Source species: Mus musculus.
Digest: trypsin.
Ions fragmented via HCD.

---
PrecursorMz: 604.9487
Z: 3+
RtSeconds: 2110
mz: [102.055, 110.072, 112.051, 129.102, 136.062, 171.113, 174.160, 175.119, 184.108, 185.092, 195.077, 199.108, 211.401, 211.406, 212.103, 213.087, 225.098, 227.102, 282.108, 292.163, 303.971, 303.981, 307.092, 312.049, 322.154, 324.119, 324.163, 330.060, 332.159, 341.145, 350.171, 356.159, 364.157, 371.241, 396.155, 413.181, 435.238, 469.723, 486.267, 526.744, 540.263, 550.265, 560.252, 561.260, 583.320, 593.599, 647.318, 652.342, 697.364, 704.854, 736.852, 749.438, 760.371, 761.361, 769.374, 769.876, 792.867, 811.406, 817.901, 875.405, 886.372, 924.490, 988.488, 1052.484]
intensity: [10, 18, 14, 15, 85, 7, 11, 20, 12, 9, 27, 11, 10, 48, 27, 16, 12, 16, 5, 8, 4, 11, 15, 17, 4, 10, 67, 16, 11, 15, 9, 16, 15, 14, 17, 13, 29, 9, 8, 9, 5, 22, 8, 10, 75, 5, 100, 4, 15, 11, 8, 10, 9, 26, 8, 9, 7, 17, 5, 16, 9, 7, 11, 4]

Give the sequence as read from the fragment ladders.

The precursor, m/z 604.9487 with charge state 3+, has neutral mass 1811.824 Da.

Beginning at water plus a proton (19.018), read the y ions from the C-terminus:
y1 175.119: +156.101 = R
y2 322.154: +147.035 = M(+15.99)
y3 435.238: +113.084 = L/I
y4 550.265: +115.027 = D
y5 647.318: +97.053 = P
y6 761.361: +114.043 = N
y7 875.405: +114.044 = N
y8 988.488: +113.083 = L/I
From the final y ion to the whole peptide (MH+): 824.34 = an unresolved gap

b ions in order from the N-terminus, measured from a proton (1.007):
b2 212.103: +211.096 = a mass that would fit N + P
b3 341.145: +129.042 = E
b 1052.484: +711.339 = an unresolved gap

Given the precursor mass, the b ion at 341.145 and the y ion at 988.488 break bonds that are 484.21 apart: an unresolved gap

Result: [211.096 Da]E[484.21 Da]LNNPDLM(ox)R, incomplete where a mass is shown. L is written for L/I.

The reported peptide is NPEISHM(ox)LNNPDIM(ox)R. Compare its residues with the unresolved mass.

211.096 = NP (calculated 211.096)
484.21 = ISHM(ox) (calculated 484.210)
The whole peptide comes to 1811.829 Da, against 1811.824 measured.

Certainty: 0.99
Assigned peaks:
647.318	y5
583.320	y5-CH4SO
324.163	y5²⁺
435.238	y3
195.077	b2-NH3
212.103	b2
761.361	y6
550.265	y4
175.119	y1
110.072	imm(H)
811.406	y7-CH4SO
213.087	internal-PD
875.405	y7
227.102	internal-PE
697.364	y6-CH4SO
341.145	b3
371.241	y3-CH4SO
413.181	b7²⁺
225.098	internal-SH
184.108	a2
988.488	y8
199.108	internal-PE-CO
704.854	y12-CH4SO²⁺
324.119	b3-NH3
102.055	imm(E)
469.723	b8²⁺
185.092	internal-PD-CO
526.744	b9²⁺
292.163	y5-CH4SO²⁺
736.852	y12²⁺
486.267	y4-CH4SO
924.490	y8-CH4SO
792.867	y13-NH3²⁺
1052.484	b9
322.154	y2